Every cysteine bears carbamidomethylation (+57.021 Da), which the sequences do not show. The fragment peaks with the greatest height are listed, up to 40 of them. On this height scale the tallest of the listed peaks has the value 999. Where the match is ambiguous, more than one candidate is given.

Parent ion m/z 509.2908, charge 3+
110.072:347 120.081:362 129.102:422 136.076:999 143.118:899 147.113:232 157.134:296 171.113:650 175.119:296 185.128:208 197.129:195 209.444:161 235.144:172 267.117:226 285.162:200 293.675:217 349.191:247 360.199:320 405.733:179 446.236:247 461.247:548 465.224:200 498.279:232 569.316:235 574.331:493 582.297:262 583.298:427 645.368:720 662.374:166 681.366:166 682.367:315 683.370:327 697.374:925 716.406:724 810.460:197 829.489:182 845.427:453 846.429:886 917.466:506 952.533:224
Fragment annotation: 175.12 -> y1 +R; 360.20 -> y3 +GQ; 461.25 -> y4 +T; 574.33 -> y5 +L; 645.37 -> y6 +A; 716.41 -> y7 +A; 829.49 -> y8 +I; 498.28 -> b4; 569.32 -> b5 +A; 285.16 -> b5++; 697.37 -> b6 +Q; 349.19 -> b6++; 810.46 -> b7 +I; 405.73 -> b7++; 952.53 -> b9 +AA
Rank 1: NRVQAQIAALTGQR
Confidence: confident, 99%
Mods: none | Elemental formula: C63H112N24O20 | Bond coverage: 9 of 13 | Source protein: Chromosome partition protein Smc (smc, Q0KA09) | Taxon: Cupriavidus necator | Measured neutral mass: 1524.851 Da | Residues the ladder does not order: N1-Q4, G12-Q13

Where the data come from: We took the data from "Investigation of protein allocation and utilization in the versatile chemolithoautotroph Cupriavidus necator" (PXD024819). Biological source: Cupriavidus necator H16. The study asks how the chemolithoautotroph Cupriavidus necator H16 allocates its proteome across growth conditions. Cells were grown in chemostats limited by fructose, formate, succinate or ammonium, with the dilution (growth) rate raised stepwise from 0.05 to 0.25 per hour. Steady-state proteomes were quantified label-free and used to constrain a resource balance analysis model. Bead-beating lysis in urea/TEAB, DTT reduction, chloroacetamide alkylation, Lys-C and trypsin digestion, SPE cleanup; nanoLC C18 (50 cm) 90 min gradient on Q Exactive HF, data-dependent top-8 acquisition, label-free. Proteolysis was carried out with trypsin. Precursors were fragmented using HCD; instrument: Q Exactive HF.